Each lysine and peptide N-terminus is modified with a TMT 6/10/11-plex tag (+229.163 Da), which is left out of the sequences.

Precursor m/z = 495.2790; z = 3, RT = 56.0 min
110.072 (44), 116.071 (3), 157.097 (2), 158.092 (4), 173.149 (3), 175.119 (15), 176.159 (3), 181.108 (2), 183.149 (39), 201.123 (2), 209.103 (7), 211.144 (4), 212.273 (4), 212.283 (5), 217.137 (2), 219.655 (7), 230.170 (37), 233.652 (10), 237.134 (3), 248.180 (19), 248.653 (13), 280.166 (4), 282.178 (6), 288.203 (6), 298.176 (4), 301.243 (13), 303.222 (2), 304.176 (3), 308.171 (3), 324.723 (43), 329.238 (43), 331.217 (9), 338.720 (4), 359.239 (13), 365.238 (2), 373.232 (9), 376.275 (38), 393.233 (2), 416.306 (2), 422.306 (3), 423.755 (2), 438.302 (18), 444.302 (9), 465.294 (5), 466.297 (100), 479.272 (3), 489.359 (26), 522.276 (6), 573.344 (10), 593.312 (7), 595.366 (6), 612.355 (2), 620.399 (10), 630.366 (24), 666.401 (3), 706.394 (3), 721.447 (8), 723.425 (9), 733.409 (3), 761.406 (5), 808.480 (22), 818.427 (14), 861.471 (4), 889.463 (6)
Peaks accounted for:
- 110.072: imm. H
- 158.092: y1-17
- 175.119: y1
- 230.170: intact tag
- 248.653: y4^2
- 288.203: y2
- 303.222: a1
- 308.171: int AVH
- 331.217: b1
- 359.239: y3
- 416.306: a2
- 444.302: b2
- 479.272: y4-17
- 573.344: b3
- 595.366: y5
- 612.355: b4-18
- 630.366: b4
- 666.401: y6
- 706.394: y7-17
- 723.425: y7
- 733.409: a5
- 761.406: b5
- 818.427: b6
- 861.471: a7
- 889.463: b7
Proposed peptides:
1. TLEGMGAVHALR (0.99)
Modifications: only the fixed ones; Formula: C61[13C]4H111N18[15N]O18S; Monoisotopic mass: 1482.8180 Da; Precursor mass error: -1.9 ppm; Source protein: Titin (TTN, A0A5F5PKC5); Location: 31920-31931; Measured neutral mass: 1482.815 Da; Residues whose order the peaks leave open: none

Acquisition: Sampled organism(s): Equus caballus. Recorded for this sample: strain: Thoroughbred; material: gluteus medius muscle; mixed groups: 5 RER-susceptible and 5 control horses in one TMT11 multiplex. Proteins were cut into peptides with trypsin. Instrument used: Q Exactive HF.